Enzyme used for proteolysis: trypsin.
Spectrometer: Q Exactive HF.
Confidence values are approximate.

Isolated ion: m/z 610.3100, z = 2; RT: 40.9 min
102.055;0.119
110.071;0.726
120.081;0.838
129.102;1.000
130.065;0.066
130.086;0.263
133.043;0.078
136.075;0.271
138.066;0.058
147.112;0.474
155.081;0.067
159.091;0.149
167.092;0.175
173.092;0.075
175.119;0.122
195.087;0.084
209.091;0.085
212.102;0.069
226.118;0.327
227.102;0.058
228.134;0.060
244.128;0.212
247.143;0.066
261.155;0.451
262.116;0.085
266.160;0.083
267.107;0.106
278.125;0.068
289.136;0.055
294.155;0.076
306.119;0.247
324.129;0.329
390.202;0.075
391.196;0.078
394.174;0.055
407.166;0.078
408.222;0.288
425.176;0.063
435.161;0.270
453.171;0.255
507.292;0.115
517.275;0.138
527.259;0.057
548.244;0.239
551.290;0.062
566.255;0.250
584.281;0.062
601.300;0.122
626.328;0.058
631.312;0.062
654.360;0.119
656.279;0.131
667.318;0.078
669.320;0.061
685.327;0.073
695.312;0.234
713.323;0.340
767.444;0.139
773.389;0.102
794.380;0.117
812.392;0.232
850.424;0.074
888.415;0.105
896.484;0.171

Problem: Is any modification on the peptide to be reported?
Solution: None to report.

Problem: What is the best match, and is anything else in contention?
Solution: EGHELFVFNK [high, 99%]

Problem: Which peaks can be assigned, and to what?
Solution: {"147.112": "y(1)", "261.155": "y(2)", "408.222": "y(3)", "507.292": "y(4)", "654.360": "y(5)", "767.444": "y(6)", "896.484": "y(7)", "517.275": "y(8)++", "324.129": "b(3)", "453.171": "b(4)", "566.255": "b(5)", "713.323": "b(6)", "812.392": "b(7)", "129.102": "y(1)-H2O", "130.086": "y(1)-NH3", "244.128": "y(2)-NH3", "391.196": "y(3)-NH3", "306.119": "b(3)-H2O", "435.161": "b(4)-H2O", "548.244": "b(5)-H2O", "695.312": "b(6)-H2O", "794.380": "b(7)-H2O", "102.055": "a(1)", "425.176": "a(4)", "685.327": "a(6)", "601.300": "precursor-H2O++", "167.092": "int GH-CO", "195.087": "int GH", "247.143": "int FV", "262.116": "int FN", "267.107": "int HE", "390.202": "int ELF", "527.259": "int HELF", "110.071": "Imm-H", "120.081": "Imm-F"}

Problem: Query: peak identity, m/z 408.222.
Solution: m/z 408.222 is identified as y(3), representing the last 3 residues (FNK), charge 1+.